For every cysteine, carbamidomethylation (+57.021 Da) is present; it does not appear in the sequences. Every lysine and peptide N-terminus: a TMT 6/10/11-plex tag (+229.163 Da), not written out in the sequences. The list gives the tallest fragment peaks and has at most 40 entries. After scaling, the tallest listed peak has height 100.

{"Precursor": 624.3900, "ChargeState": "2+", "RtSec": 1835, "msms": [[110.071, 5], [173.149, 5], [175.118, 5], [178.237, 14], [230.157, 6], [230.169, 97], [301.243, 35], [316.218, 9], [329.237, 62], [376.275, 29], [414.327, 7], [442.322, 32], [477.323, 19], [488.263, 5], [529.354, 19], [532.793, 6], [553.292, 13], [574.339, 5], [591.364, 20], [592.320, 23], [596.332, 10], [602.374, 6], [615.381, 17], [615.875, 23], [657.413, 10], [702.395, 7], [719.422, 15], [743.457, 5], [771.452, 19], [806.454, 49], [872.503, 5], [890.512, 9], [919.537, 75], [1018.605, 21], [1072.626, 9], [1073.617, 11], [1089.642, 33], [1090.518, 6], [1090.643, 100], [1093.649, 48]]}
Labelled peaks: whole tag 230.169, a1 301.243, b1 329.237, y1 376.275, a2 414.327, b2 442.322, y2 477.323, b3 529.354, y3-NH3 574.339, y3 591.364, precursor-H2O++ 615.381, precursor-NH3++ 615.875, b4 657.413, y4-NH3 702.395, y4 719.422, a5 743.457, b5 771.452, y5 806.454, b6 872.503, y6 919.537
Candidate sequences:
1. VLSQNTK [0.99]
Modified residues: only the fixed ones
Calculated mass: 1246.7651 Da
Precursor mass error: +0.3 ppm
Matched intensity: 61%
Backbone bonds with an ion: 6 of 6
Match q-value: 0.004
From protein: T-complex protein 1 subunit gamma (CCT3, A0ABI7XF76)
Location: 9-15
Stretches of unproven order: none

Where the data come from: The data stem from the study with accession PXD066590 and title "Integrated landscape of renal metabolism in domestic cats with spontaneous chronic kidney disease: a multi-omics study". In terms of species, the sample is from Felis catus. The sample: material: kidney cortex. Digested with trypsin. Spectra were acquired on Orbitrap Fusion Lumos.